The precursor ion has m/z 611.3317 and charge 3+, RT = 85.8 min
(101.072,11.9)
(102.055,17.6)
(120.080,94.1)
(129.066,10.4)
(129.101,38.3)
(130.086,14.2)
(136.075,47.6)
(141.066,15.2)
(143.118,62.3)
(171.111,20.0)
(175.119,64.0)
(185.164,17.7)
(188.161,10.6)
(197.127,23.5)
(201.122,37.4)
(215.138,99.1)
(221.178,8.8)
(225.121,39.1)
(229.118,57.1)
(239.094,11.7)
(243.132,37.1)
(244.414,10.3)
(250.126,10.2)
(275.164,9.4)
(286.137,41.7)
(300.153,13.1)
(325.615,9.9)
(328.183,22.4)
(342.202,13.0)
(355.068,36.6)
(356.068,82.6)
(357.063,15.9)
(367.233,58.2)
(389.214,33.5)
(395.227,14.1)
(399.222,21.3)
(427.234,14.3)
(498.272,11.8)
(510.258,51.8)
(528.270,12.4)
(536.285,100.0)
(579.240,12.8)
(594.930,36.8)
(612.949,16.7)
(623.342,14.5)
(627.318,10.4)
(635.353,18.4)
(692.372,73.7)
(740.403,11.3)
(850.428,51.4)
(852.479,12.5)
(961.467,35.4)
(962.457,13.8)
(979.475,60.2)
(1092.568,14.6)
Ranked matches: {"ELGIDIVIEGTGVFVDR": "50%", "ELGIDLVIEGTGVFVDR": "50%"}
Measured neutral mass: 1830.973 Da
Fragment annotation under the best match: 102.055 (a1), 120.080 (imm(F)), 143.118 (internal LG-CO), 171.111 (internal LG), 175.119 (y1), 201.122 (internal ID-CO), 215.138 (a2), 225.121 (b2-H2O), 229.118 (internal ID), 243.132 (b2), 286.137 (internal GID), 300.153 (b3), 342.202 (internal IDI), 389.214 (y3), 395.227 (b4-H2O), 399.222 (internal LGID), 510.258 (b5-H2O), 528.270 (b5), 536.285 (y4), 623.342 (b6-H2O), 635.353 (y5), 692.372 (y6), 850.428 (y8), 961.467 (y9-H2O), 962.457 (y9-NH3), 979.475 (y9), 1092.568 (y10)

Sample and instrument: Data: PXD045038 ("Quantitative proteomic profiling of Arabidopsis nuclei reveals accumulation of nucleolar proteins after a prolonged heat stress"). The sample originates from Arabidopsis thaliana. Experimental condition: strain: Col-0; material: seedling nuclei; time: 15-day-old seedlings; medium: MS medium with 1% sucrose; extract: nuclear protein extract. The digesting enzyme was trypsin. Mass spectrometer: Q Exactive Plus.